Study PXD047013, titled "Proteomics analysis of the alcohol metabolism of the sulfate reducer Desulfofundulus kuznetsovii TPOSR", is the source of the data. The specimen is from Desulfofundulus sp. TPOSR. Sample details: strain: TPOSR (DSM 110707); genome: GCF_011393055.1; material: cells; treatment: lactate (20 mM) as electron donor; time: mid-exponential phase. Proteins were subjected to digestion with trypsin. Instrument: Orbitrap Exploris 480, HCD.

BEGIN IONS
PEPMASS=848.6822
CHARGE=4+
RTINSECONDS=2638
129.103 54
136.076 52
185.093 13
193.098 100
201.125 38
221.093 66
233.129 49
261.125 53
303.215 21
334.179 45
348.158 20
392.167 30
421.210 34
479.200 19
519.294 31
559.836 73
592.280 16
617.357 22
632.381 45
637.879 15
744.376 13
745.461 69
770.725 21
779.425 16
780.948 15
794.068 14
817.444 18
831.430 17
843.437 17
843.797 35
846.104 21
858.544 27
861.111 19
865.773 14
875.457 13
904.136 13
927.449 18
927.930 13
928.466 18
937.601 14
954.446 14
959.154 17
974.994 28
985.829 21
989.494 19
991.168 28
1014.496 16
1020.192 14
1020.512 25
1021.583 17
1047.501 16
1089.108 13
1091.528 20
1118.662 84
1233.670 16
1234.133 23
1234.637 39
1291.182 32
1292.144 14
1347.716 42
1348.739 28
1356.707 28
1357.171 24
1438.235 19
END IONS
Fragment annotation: nothing assigned
Leading candidate: none found
Observed mass: 3390.700 Da